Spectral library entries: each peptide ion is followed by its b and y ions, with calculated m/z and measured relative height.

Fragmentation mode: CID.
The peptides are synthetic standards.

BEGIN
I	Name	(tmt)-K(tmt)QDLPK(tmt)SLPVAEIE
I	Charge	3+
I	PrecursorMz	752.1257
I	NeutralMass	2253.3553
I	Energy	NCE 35
m/z;INTENSITY;label
261.145;3.1;y2+
415.760;62.5;b3++
472.302;6.2;b4++
656.390;21.9;y10++
657.345;12.5;y6+
699.458;9.4;b6++
799.516;75.0;b8++
830.514;12.5;b3+
897.576;28.1;b10++
933.095;28.1;b11++
943.598;6.2;b4+
997.616;100.0;b12++
1040.651;3.1;b5+
1054.158;3.1;b13++
1424.856;9.4;y11+
END

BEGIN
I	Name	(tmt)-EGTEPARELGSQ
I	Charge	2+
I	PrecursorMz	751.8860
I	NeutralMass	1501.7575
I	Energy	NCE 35
m/z;INTENSITY;label
359.213;20.0;b1+
416.234;7.3;b2+
485.761;18.2;b7++
517.282;14.6;b3+
533.257;3.6;y5+
550.283;30.9;b8++
606.825;41.8;b9++
635.335;27.3;b10++
646.325;92.7;b4+
678.852;63.6;b11++
689.358;14.6;y6+
743.377;25.5;b5+
760.395;1.8;y7+
814.414;10.9;b6+
857.448;100.0;y8+
970.516;1.8;b7+
986.490;10.9;y9+
1087.538;7.3;y10+
1099.558;1.8;b8+
1144.559;36.4;y11+
1212.642;1.8;b9+
1356.696;1.8;b11+
END

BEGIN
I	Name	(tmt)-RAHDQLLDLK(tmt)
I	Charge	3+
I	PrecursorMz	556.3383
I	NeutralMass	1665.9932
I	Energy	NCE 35
m/z;INTENSITY;label
188.642;2.4;y1++
297.687;8.3;b3++
355.201;100.0;b4++
359.239;2.4;y4++
376.276;36.9;y1+
386.271;3.6;b1+
419.230;22.6;b5++
457.308;2.4;b2+
475.772;20.2;b6++
479.810;1.2;y6++
489.360;54.8;y2+
532.314;21.4;b7++
537.324;2.4;y7++
589.828;95.2;b8++
594.367;2.4;b3+
604.387;33.3;y3+
605.853;10.7;y8++
646.370;11.9;b9++
709.394;7.1;b4+
717.471;17.9;y4+
830.555;6.0;y5+
837.453;1.2;b5+
950.537;1.2;b6+
958.613;16.7;y6+
1073.640;1.2;y7+
1178.648;2.4;b8+
END

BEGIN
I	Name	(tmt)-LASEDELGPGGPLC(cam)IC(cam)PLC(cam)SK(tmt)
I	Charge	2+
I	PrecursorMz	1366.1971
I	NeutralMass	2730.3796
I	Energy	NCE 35
m/z;INTENSITY;label
414.291;6.0;b2+
463.308;8.0;y2+
501.323;6.0;b3+
623.338;18.0;y3+
630.366;15.0;b4+
736.422;4.0;y4+
738.882;2.0;y10++
745.393;100.0;b5+
767.393;2.0;y11++
795.904;1.0;y12++
833.475;70.0;y5+
844.430;7.0;y13++
872.941;4.0;y14++
874.436;78.0;b6+
929.483;3.0;y15++
987.520;85.0;b7+
993.506;65.0;y6+
1044.541;83.0;b8+
1051.518;1.0;y17++
1106.590;22.0;y7+
1116.039;1.0;y18++
1141.594;7.0;b9+
1159.555;2.0;y19++
1195.074;2.0;y20++
1198.615;18.0;b10+
1255.637;34.0;b11+
1266.621;48.0;y8+
1379.705;2.0;y9+
1465.774;23.0;b13+
1476.757;46.0;y10+
1533.779;32.0;y11+
1590.800;15.0;y12+
1625.804;16.0;b14+
1687.853;78.0;y13+
1738.888;18.0;b15+
1744.875;75.0;y14+
1857.959;17.0;y15+
1898.919;20.0;b16+
1987.001;23.0;y16+
END

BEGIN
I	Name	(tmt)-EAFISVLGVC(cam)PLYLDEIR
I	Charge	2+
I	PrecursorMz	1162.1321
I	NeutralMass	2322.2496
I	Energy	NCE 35
m/z;INTENSITY;label
359.213;7.0;b1+
417.246;8.0;y3+
430.250;15.0;b2+
532.273;2.0;y4+
577.318;36.0;b3+
645.357;4.0;y5+
690.402;34.0;b4+
777.434;36.0;b5+
808.420;6.0;y6+
876.503;32.0;b6+
921.504;3.0;y7+
989.587;53.0;b7+
1018.557;34.0;y8+
1046.608;35.0;b8+
1145.677;16.0;b9+
1178.587;47.0;y9+
1277.656;21.0;y10+
1305.707;16.0;b10+
1334.677;100.0;y11+
1447.761;67.0;y12+
1515.844;4.0;b12+
1546.830;20.0;y13+
1633.862;55.0;y14+
1678.908;3.0;b13+
1746.946;17.0;y15+
1791.992;2.0;b14+
1894.014;10.0;y16+
1907.019;8.0;b15+
1965.051;9.0;y17+
END

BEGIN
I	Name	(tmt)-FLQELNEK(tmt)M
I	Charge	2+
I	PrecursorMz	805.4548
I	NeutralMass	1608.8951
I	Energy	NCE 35
m/z;INTENSITY;label
377.239;50.0;b1+
490.323;38.9;b2+
507.316;50.0;y2+
617.339;5.6;y8++
618.381;44.4;b3+
636.359;16.7;y3+
730.929;100.0;b8++
747.424;61.1;b4+
750.402;50.0;y4+
860.508;27.8;b5+
863.486;55.6;y5+
974.551;33.3;b6+
992.528;44.4;y6+
1103.593;66.7;b7+
1120.587;50.0;y7+
1233.671;55.6;y8+
END

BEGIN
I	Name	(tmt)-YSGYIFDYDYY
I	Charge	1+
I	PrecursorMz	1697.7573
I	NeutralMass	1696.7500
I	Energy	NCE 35
m/z;INTENSITY;label
480.266;1.0;b2+
537.287;3.0;b3+
700.350;19.0;b4+
813.434;21.0;b5+
960.503;14.0;b6+
1075.530;83.0;b7+
1238.593;16.0;b8+
1353.620;100.0;b9+
1516.683;33.0;b10+
END

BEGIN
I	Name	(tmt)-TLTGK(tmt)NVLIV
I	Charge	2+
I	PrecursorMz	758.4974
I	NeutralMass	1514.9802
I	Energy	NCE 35
m/z;INTENSITY;label
331.218;2.0;b1+
444.302;2.0;b2+
480.318;2.0;b5++
537.340;15.0;b6++
545.350;2.0;b3+
586.874;43.0;b7++
643.416;100.0;b8++
699.958;51.0;b9++
971.645;3.0;y7+
1072.693;3.0;y8+
1073.672;2.0;b6+
1185.777;2.0;y9+
END

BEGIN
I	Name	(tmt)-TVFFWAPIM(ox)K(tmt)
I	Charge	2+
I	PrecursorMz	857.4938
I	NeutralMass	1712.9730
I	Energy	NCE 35
m/z;INTENSITY;label
331.218;16.0;b1+
376.276;14.0;y1+
402.746;6.0;y5++
430.286;27.0;b2+
523.311;6.0;y2+
569.320;2.0;y7++
577.355;38.0;b3+
636.395;4.0;y3+
642.854;2.0;y8++
692.388;4.0;y9++
724.423;54.0;b4+
733.448;77.0;y4+
804.485;44.0;y5+
910.502;64.0;b5+
981.540;100.0;b6+
990.564;29.0;y6+
1078.592;2.0;b7+
1137.633;26.0;y7+
1191.676;9.0;b8+
1284.701;21.0;y8+
1338.712;8.0;b9+
1383.770;9.0;y9+
END

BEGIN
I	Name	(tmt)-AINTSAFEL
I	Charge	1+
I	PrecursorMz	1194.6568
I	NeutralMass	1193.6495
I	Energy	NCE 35
m/z;INTENSITY;label
414.291;11.0;b2+
528.334;16.0;b3+
629.382;19.0;b4+
716.414;33.0;b5+
787.451;59.0;b6+
894.457;1.0;y8+
934.520;72.0;b7+
1063.562;100.0;b8+
END

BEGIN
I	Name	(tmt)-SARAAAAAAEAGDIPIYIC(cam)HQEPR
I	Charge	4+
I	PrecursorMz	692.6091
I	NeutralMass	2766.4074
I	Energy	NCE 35
m/z;INTENSITY;label
272.172;12.0;y2+
401.214;3.0;y3+
413.685;2.0;y6++
414.748;1.0;b7++
450.267;2.0;b8++
470.227;2.0;y7++
485.785;5.0;b9++
529.273;7.0;y4+
544.340;2.0;b3+
550.307;13.0;b10++
551.759;8.0;y8++
585.825;7.0;b11++
599.958;2.0;y15+++
608.301;2.0;y9++
614.336;5.0;b12++
615.378;3.0;b4+
623.637;4.0;y16+++
656.827;40.0;y10++
666.332;18.0;y5+
670.995;38.0;y18+++
671.849;100.0;b13++
686.415;5.0;b5+
713.369;17.0;y11++
718.353;2.0;y20+++
728.391;49.0;b14++
742.032;3.0;y21+++
747.055;3.0;b20+++
757.452;2.0;b6+
770.882;3.0;y12++
776.918;3.0;b15++
789.741;8.0;b21+++
794.066;2.0;y22+++
799.393;4.0;y13++
817.745;2.0;y23+++
826.362;12.0;y6+
828.489;4.0;b7+
832.755;27.0;b22+++
833.460;33.0;b16++
834.912;3.0;y14++
865.106;3.0;b23+++
899.526;2.0;b8+
914.991;7.0;b17++
939.447;7.0;y7+
970.563;1.0;b9+
971.533;4.0;b18++
1005.989;1.0;y18++
1041.507;3.0;y19++
1051.549;3.0;b19++
1102.510;6.0;y8+
1215.594;2.0;y9+
1226.114;2.0;y23++
1227.664;1.0;b12+
1312.647;6.0;y10+
1342.691;1.0;b13+
1455.775;2.0;b14+
END

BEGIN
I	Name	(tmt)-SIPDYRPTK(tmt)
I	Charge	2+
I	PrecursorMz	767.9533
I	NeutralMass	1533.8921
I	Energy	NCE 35
m/z;INTENSITY;label
317.202;9.0;b1+
376.276;4.0;y1+
430.286;18.0;b2+
447.274;29.0;y5++
553.314;4.0;y7++
574.376;12.0;y3+
580.319;2.0;b8++
609.856;2.0;y8++
642.366;86.0;b4+
730.477;3.0;y4+
805.429;2.0;b5+
893.541;100.0;y5+
961.530;5.0;b6+
1105.620;23.0;y7+
1218.704;4.0;y8+
END